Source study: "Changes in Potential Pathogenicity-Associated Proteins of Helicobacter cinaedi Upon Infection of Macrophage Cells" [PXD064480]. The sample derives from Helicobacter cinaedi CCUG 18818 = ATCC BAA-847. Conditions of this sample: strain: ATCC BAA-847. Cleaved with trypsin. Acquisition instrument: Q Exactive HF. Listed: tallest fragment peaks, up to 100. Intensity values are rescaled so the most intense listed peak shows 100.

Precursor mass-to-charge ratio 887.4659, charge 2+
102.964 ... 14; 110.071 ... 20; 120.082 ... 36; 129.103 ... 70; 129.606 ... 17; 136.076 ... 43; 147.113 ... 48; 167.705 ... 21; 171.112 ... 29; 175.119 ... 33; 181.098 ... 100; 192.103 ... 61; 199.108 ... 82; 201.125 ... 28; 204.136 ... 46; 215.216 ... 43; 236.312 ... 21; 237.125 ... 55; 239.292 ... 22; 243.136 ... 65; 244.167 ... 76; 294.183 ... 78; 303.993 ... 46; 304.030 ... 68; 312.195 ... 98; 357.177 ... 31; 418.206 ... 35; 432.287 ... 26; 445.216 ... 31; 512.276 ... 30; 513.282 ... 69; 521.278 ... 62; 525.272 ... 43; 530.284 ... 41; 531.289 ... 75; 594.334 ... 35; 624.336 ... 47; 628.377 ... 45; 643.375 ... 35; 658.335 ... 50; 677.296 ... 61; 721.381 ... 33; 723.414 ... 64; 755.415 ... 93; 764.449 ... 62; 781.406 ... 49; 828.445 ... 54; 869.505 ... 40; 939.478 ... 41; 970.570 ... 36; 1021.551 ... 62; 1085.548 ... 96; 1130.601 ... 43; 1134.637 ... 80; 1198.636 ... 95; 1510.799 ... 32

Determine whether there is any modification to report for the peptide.
Yes, as follows: oxidation on M13.

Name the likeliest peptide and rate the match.
YTPTIIEQGIHGM[+15.9949]IGK
ID confidence: 99%
Lower-ranked matches: none

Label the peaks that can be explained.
[(110.071, "Imm-H"), (129.103, "y(1)-H2O"), (136.076, "Imm-Y"), (147.113, "y(1)"), (204.136, "y(2)"), (237.125, "a(2)"), (294.183, "internal-PTI-H2O"), (312.195, "internal-PTI"), (445.216, "b(4)-H2O"), (521.278, "y(5)"), (658.335, "y(6)"), (723.414, "y(14)-CH4SO²⁺"), (755.415, "y(14)²⁺"), (764.449, "y(8)-CH4SO"), (828.445, "y(8)"), (939.478, "y(9)-NH3"), (1021.551, "y(10)-CH4SO"), (1085.548, "y(10)"), (1134.637, "y(11)-CH4SO"), (1198.636, "y(11)")]

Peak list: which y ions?
y1, y2, y5, y6, y8, y10, y11 and y14.

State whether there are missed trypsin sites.
Missed cleavages: none.

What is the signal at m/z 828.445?
The ion observed at m/z 828.445 is y(8). It represents the last 8 residues (GIHGMIGK), charge 1+.

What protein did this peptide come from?
Fumarate hydratase (HCBAA847_0870, A0AAI8MM29), residues 89 to 104.